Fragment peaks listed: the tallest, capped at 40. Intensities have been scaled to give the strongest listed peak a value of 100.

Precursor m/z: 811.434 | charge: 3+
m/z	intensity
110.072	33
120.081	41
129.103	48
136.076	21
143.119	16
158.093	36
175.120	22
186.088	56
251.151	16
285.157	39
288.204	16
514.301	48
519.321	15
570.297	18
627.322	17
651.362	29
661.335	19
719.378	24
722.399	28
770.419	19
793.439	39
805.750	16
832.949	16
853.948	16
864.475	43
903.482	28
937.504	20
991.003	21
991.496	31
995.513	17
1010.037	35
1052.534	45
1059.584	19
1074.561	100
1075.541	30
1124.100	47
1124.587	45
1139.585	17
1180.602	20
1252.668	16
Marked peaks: 175.120 = y1 +R, 288.204 = y2 +L, 514.301 = y4 +PE, 651.362 = y5 +H, 722.399 = y6 +A, 793.439 = y7 +A, 864.475 = y8 +A, 995.513 = y9 +M, 1052.534 = y10 +G, 1180.602 = y11 +Q, 853.948 = y15++, 903.482 = y16++ +V, 1010.037 = y18++ +NV, 1074.561 = y19++ +E, 1124.100 = y20++ +V, 186.088 = b2 +NA, 285.157 = b3 +V, 1139.585 = b10, 570.297 = b10++, 1252.668 = b11 +L, 719.378 = b13++ +QG, 158.093 = a2, 805.750 = parent-NH3+++, 110.072 = H immonium
Peptide matches:
  NAVENVVREQLQGMAAAHPELR, 0.90
Monoisotopic mass: 2431.2390 Da | Explained intensity: 67% | Bond coverage: 16 of 21 | Measured neutral mass: 2431.280 Da | Stretches of unproven order: N1-A2, N5-V6, R8-Q10, P19-E20

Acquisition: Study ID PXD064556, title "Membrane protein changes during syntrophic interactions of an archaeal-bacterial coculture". The study's record names Nitratidesulfovibrio vulgaris str. Hildenborough and Methanococcus maripaludis S2. Experimental condition: material: whole cells; medium: CCMA medium, anaerobic, 37 °C; time: stationary phase. Peptides were produced with trypsin as the protease. The fragmentation method was HCD, and the measurements were made on Orbitrap Exploris 480.